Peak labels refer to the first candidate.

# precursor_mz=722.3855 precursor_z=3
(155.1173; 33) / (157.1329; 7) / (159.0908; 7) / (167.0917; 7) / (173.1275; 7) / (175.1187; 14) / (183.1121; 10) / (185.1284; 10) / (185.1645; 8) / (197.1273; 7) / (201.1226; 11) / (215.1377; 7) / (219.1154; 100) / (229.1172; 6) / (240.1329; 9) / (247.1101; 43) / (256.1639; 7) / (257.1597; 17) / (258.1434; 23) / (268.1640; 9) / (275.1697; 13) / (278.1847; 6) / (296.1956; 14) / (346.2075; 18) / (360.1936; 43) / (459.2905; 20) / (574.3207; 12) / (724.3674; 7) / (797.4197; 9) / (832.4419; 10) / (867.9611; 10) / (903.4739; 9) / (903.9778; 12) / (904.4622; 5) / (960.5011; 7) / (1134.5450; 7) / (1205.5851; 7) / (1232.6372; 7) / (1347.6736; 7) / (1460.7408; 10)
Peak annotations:
mz,ion
275.1697,y2
346.2075,y3
459.2905,y4
574.3207,y5
832.4419,y15^2+
867.9611,y16^2+
903.4739,y17^2+
247.1101,b2
360.1936,b3
257.1597,y2-H2O
258.1434,y2-NH3
183.1121,b2-CH4SO
296.1956,b3-CH4SO
219.1154,a2
157.1329,int(LA-CO)
185.1284,int(LA)
201.1226,int(VE-CO)
229.1172,int(VE)
256.1639,int(LAA)
903.9778,y17^2+ iso1
Likeliest peptide: M(ox)VLAAAGGVEH(cam)QQLLDLAQK, probability 0.25; or M(ox)VLAAAGGVE(cam)HQQLLDLAQK, probability 0.10; or something unlisted, probability 0.65
The site of the modification is ambiguous.
Measured neutral mass: 2164.135 Da

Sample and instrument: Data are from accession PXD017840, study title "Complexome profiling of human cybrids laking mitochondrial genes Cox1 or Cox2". The sample material stems from Homo sapiens. Digested with trypsin. How were the spectra acquired? On Q Exactive, using HCD.